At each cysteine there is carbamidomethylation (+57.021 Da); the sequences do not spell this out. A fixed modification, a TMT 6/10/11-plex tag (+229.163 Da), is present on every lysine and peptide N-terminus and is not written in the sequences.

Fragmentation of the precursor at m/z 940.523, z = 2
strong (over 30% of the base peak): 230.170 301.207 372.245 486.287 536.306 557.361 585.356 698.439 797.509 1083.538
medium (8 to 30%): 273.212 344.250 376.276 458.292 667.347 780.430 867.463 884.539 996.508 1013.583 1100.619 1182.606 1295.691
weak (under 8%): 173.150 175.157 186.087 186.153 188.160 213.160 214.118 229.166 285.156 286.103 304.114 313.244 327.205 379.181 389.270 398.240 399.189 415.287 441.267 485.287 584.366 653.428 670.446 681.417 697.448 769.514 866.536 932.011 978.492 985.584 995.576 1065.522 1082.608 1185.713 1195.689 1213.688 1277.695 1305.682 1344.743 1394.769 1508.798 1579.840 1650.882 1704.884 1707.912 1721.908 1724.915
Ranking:
- AANVLVSESLMCK (prob. 0.99)
Mods: only the fixed ones
Formula: C75[13C]8H144N18[15N]2O24S2
Share of listed intensity explained: 92%
Bonds covered: 12 of 12
Order not fixed by the main ion series: none
Annotation:
mz,ion
186.087,int(AN)
213.160,int(VL)
214.118,int(NV)
230.170,whole tag
273.212,a1
285.156,int(ANV)
286.103,int(SES-H2O)
301.207,b1
304.114,int(SES)
327.205,int(NVL)
344.250,a2
372.245,b2
376.276,y1
398.240,int(ANVL)
458.292,a3
486.287,b3
536.306,y2
557.361,a4
585.356,b4
667.347,y3
670.446,a5
681.417,b5-NH3
698.439,b5
769.514,a6
780.430,y4
797.509,b6
866.536,b7-H2O
867.463,y5
884.539,b7
932.011,parent-NH3++
978.492,y6-H2O
985.584,a8
995.576,b8-H2O
996.508,y6
1013.583,b8
1065.522,y7-H2O
1082.608,b9-H2O
1083.538,y7
1100.619,b9
1182.606,y8
1195.689,b10-H2O
1213.688,b10
1295.691,y9
1344.743,b11
1394.769,y10
1508.798,y11
1579.840,y12

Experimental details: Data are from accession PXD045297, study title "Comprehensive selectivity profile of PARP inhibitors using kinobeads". The sample was sourced from Homo sapiens. Recorded for this sample: material: lysate mix of HEK293, K-562, HepG2 cells and placenta; method: kinobeads pull-down, TMT labelled. Protein cleavage by trypsin.